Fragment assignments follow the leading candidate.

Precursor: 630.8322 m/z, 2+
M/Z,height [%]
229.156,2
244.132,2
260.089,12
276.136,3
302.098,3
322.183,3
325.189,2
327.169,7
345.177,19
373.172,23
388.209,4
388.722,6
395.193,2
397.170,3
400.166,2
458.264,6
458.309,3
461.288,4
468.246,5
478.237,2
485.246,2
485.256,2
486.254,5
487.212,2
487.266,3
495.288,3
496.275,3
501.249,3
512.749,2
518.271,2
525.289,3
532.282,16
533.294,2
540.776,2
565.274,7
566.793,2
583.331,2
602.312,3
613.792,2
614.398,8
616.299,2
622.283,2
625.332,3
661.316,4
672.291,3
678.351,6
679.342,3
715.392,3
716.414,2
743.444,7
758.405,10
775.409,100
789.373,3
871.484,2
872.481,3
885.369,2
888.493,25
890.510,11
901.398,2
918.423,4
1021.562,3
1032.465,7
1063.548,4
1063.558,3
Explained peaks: 322.18 = y2 | 565.27 = y4 | 678.35 = y5 | 775.41 = y6 | 388.21 = y6++ | 888.49 = y7 | 260.09 = b3 | 373.17 = b4 | 486.25 = b5 | 468.25 = b5-H2O | 345.18 = a4 | 458.26 = a5 | 325.19 = internal PLN
Possible peptides:
1. SDGIIPLNEFR | very high
Mods: none
Molecular formula: C56H89N15O18
Error: -0.9 ppm
Explained intensity: 54%
Cleavages seen: 6 of 10
Residues the ladder does not order: S1-G3, N8-E9, F10-R11

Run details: The sample comes from Phocaeicola dorei CL02T00C15. The study asks how Bacteroides species change Clostridioides difficile toxin expression in mixed biofilms. Proteomics compares Phocaeicola (Bacteroides) dorei biofilms grown alone with biofilms co-cultured with C. difficile, three biological replicates each. The sample: strain: CL02T00C15; medium: SAB+ broth. Protein cleavage by trypsin. Tandem mass spectra were obtained on timsTOF Pro.